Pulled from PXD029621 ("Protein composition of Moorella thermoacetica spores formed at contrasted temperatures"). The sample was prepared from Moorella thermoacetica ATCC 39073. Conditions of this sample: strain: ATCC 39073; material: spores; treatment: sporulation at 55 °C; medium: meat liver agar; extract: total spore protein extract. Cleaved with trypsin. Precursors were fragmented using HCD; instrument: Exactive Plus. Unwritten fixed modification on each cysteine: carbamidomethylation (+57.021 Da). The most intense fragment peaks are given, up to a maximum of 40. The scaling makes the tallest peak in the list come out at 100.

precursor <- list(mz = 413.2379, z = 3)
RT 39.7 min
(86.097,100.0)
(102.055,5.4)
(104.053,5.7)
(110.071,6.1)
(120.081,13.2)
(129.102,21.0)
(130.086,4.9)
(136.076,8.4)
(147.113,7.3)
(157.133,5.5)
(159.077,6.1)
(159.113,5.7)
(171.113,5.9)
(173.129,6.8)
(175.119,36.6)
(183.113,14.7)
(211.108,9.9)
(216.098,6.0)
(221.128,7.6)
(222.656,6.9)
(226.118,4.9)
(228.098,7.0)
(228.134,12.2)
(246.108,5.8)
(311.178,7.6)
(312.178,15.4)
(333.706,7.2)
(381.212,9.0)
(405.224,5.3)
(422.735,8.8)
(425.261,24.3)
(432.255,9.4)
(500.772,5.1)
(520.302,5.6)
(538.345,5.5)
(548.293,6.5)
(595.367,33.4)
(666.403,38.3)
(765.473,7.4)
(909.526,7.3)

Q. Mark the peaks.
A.
m/z 86.097: imm L/I
m/z 110.071: imm H
m/z 159.077: int(TG)
m/z 171.113: int(VA)
m/z 175.119: y1
m/z 211.108: b2-17
m/z 216.098: int(NT)
m/z 228.098: int(TGS-18)
m/z 228.134: b2
m/z 246.108: int(TGS)
m/z 312.178: y2
m/z 333.706: y6(2+)
m/z 425.261: y3
m/z 538.345: y4
m/z 595.367: y5
m/z 666.403: y6
m/z 765.473: y7
m/z 909.526: y9

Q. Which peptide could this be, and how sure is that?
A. LNTGSVAGIIHR (confidence 99%)

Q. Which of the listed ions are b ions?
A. b2.